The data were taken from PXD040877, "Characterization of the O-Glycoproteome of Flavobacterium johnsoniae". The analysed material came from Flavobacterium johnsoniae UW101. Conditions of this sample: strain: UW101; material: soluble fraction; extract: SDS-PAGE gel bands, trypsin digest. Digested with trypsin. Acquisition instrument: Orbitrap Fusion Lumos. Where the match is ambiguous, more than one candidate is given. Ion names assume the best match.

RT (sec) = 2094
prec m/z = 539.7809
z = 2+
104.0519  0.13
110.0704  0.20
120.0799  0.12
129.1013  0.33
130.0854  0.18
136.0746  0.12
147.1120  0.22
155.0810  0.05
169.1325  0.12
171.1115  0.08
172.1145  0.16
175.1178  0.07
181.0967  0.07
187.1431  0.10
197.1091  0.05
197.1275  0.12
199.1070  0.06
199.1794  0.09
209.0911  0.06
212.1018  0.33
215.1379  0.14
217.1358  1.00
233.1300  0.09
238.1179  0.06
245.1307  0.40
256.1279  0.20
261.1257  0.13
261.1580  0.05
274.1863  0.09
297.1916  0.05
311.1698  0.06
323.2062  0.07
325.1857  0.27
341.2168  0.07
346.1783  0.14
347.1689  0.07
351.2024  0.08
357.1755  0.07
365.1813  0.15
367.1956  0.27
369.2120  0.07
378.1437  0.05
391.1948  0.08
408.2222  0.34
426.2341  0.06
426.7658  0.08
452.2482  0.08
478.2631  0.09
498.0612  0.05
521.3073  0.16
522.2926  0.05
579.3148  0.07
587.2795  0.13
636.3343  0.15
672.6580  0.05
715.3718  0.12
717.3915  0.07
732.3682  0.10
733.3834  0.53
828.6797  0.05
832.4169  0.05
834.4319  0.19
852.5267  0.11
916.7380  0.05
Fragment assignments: 147.1120 (y1) | 365.1813 (y2) | 478.2631 (y3) | 579.3148 (y4) | 636.3343 (y5) | 733.3834 (y6) | 367.1956 (y6 2+) | 834.4319 (y7) | 245.1307 (b2) | 346.1783 (b3) | 129.1013 (y1-H2O) | 130.0854 (y1-NH3) | 347.1689 (y2-H2O) | 715.3718 (y6-H2O) | 217.1358 (a2) | 155.0810 (PG internal) | 171.1115 (TP-CO internal) | 181.0967 (TP-H2O internal) | 187.1431 (LT-CO internal) | 197.1275 (LT-H2O internal) | 199.1070 (TP internal) | 215.1379 (LT internal) | 238.1179 (TPG-H2O internal) | 256.1279 (TPG internal) | 357.1755 (TPGT internal) | 369.2120 (LTPG internal) | 587.2795 (PGTLW[+31.9898] internal) | 104.0519 (Imm-M)
Rank 1: MLTPGTLW[+31.9898]K
Probability correct: 90%
Alternatives: none
Theoretical neutral mass: 1077.5529 Da
Backbone bonds with an ion: 7 of 8
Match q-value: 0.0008
Protein: Xaa-Pro aminopeptidase (Fjoh_0688, A5FM47)
Protein positions: 306-314
Taxon: Flavobacterium johnsoniae
Order taken from the database: M1-L2